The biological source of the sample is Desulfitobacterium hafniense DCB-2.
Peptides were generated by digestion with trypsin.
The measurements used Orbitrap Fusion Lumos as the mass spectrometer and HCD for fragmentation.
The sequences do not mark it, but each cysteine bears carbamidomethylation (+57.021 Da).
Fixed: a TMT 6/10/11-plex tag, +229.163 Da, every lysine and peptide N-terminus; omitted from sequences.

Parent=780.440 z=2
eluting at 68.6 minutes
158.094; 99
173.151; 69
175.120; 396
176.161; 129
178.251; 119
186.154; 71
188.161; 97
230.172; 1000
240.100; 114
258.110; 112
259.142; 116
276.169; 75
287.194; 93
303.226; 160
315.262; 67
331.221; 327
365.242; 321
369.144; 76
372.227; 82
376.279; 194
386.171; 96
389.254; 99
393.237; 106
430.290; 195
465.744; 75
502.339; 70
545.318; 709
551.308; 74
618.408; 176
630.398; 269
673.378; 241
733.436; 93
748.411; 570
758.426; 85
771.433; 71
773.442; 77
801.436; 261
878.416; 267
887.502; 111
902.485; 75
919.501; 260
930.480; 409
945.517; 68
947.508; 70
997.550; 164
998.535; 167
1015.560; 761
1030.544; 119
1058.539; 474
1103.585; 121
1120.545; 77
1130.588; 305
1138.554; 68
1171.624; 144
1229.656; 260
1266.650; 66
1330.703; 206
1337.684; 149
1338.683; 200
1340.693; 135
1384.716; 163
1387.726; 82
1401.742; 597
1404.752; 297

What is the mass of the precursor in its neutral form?
1558.865 Da, from (m/z − 1.00728) × 2.

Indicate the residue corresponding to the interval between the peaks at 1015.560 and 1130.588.
It works out to 115.028, which fits aspartate (D) (residue mass 115.027).

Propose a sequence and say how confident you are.
1. TVDQQEQILTR	0.99

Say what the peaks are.
y1-NH3 (158.094), y1 (175.120), cleaved tag (230.172), internal QE-H2O (240.100), internal QE (258.110), y2-NH3 (259.142), y2 (276.169), a1 (303.226), b1 (331.221), y3-NH3 (372.227), internal QQE (386.171), y3 (389.254), b2 (430.290), y4 (502.339), b3 (545.318), y5 (630.398), b4 (673.378), p-H2O^2 (771.433), a5 (773.442), b5 (801.436), y7 (887.502), a6 (902.485), b6 (930.480), y8-H2O (997.550), y8-NH3 (998.535), y8 (1015.560), a7 (1030.544), b7 (1058.539), y9 (1130.588), b8 (1171.624), y10 (1229.656)